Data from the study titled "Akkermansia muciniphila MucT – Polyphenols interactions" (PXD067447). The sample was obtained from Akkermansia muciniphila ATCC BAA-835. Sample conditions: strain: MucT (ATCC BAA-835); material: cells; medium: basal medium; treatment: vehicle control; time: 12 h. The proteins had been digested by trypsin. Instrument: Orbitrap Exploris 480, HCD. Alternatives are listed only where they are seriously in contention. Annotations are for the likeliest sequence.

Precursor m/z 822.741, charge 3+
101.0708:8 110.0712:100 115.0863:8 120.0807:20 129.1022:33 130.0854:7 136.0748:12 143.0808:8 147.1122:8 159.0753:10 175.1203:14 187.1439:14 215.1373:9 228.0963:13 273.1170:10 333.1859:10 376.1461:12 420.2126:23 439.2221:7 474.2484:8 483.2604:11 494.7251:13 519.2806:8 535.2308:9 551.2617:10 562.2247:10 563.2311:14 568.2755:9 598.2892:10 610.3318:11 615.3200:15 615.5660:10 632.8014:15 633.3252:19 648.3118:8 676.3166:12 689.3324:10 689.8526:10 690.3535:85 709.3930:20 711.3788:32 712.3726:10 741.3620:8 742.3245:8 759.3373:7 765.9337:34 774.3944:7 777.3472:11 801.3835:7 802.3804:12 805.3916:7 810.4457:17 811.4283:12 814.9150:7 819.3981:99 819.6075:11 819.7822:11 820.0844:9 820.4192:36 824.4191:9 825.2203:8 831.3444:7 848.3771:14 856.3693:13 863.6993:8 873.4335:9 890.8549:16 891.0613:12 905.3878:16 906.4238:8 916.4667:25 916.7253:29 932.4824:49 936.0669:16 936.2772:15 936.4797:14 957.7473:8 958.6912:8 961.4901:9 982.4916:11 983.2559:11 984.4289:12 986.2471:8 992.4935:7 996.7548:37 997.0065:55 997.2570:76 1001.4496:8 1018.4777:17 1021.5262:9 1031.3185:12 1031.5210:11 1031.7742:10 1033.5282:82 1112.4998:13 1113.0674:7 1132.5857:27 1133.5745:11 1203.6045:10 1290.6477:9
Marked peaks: y1 (175.1203) | y3 (333.1859) | y4 (420.2126) | y5 (519.2806) | y6 (633.3252) | y7 (690.3535) | y8 (819.3981) | y9 (932.4824) | y10 (1033.5282) | y11 (1132.5857) | y12 (1203.6045) | y13 (1290.6477) | b2 (159.0753) | b3 (273.1170) | b7 (777.3472) | b8 (848.3771) | b9 (905.3878) | b10 (1018.4777) | y6-18 (615.3200) | y8-18 (801.3835) | y8-17 (802.3804) | b7-18 (759.3373) | b8-17 (831.3444) | b10-17 (1001.4496) | F immonium (120.0807)
Best hit: SANFEDLAGISASAVTIEGNVSSAR
Conf.: 99%
Intensity explained: 34% | Bonds covered: 18 of 24 | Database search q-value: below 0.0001 | Source protein: Outer membrane autotransporter barrel domain protein (Amuc_0584, B2UPE4) | Residues: 755-779 | Organism: Akkermansia muciniphila | Precursor neutral mass: 2465.201 Da